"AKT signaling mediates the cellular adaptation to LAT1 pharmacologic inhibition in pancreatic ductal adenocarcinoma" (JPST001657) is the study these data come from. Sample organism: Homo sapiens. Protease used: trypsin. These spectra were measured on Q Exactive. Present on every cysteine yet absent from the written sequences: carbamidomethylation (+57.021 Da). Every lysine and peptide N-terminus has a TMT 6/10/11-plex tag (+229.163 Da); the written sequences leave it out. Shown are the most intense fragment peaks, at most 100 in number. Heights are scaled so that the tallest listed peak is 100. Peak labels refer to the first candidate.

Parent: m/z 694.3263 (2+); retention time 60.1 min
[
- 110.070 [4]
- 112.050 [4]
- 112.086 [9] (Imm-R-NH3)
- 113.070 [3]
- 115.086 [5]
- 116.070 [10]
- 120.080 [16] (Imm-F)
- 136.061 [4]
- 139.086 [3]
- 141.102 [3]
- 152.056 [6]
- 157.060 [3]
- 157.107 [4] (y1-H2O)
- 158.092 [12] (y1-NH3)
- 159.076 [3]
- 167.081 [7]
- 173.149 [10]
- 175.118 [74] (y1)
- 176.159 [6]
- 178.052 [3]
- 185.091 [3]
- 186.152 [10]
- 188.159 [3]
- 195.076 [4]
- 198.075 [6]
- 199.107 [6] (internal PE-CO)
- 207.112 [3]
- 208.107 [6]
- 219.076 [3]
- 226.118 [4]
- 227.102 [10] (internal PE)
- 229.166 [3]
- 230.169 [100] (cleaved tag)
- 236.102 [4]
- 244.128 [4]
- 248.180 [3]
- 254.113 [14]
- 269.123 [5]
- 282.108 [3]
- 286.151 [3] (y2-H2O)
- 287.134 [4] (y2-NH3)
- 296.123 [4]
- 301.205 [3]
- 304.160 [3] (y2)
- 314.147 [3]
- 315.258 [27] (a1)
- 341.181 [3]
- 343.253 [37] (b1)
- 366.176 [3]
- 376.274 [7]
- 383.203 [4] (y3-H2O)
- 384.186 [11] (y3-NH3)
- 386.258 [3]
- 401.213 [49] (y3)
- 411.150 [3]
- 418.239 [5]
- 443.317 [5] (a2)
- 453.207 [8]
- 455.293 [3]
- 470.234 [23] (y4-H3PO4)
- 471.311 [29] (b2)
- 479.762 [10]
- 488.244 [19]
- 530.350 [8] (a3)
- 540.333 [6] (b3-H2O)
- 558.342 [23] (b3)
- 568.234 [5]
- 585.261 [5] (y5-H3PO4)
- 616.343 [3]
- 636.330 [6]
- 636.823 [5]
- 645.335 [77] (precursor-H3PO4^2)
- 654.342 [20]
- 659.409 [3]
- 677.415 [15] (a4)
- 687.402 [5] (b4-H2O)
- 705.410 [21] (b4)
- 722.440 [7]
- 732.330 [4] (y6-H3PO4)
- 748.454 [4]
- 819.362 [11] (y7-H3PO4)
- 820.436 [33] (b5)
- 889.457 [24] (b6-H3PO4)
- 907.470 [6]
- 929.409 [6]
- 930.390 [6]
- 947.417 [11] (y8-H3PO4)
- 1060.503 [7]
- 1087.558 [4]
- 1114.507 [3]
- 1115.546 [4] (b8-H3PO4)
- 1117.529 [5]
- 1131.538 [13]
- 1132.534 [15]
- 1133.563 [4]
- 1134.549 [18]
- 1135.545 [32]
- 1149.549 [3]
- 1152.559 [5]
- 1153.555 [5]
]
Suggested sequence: LQSFDS(ph)PER
Conf.: secure
Chemical formula: C54[13C]4H92N14[15N]O22P | Mass error: -0.2 ppm | Intensity explained: 62% | Bonds covered: 8 of 8 | From protein: RNA-binding protein 6 (RBM6, P78332) | Position in protein: 1020-1028 | Measured neutral mass: 1386.638 Da | Order taken from the database: none